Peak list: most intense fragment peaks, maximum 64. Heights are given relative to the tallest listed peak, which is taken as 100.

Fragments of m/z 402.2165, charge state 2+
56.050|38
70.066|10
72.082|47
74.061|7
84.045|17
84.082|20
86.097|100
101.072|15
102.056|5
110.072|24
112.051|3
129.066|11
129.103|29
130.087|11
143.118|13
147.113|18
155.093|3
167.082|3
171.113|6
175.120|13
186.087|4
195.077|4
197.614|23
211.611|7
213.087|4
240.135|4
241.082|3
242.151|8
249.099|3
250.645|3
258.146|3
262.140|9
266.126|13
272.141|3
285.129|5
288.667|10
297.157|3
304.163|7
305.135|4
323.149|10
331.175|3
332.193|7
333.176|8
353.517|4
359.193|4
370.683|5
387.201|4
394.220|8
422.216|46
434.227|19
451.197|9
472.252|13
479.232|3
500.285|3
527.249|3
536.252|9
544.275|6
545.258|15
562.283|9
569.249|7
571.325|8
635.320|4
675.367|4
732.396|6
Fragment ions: {"147.11": "y1", "262.14": "y2", "333.18": "y3", "434.23": "y4", "562.28": "y5", "675.37": "y6", "732.40": "y7", "129.07": "b2", "242.15": "b3", "129.10": "y1-H2O", "130.09": "y1-NH3", "544.28": "y5-H2O", "545.26": "y5-NH3", "101.07": "a2", "74.06": "imm(T)", "84.05": "imm(Q-NH3)", "84.08": "imm(K-NH3)", "86.10": "imm(L/I)"}
Candidates:
1. AGLQTADK (almost certain)
Calculated mass: 802.4185 Da
Precursor error: -0.0 ppm
Intensity explained: 43%
Bonds covered: 7 of 7
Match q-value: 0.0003
Organism: Homo sapiens
Precursor neutral mass: 802.418 Da
Order taken from the database: none

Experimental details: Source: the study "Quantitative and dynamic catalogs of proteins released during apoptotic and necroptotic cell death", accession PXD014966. Organism(s): Homo sapiens. Experimental condition: time: 3 h; method: label-free. The protease here was trypsin. The spectra were recorded with HCD fragmentation.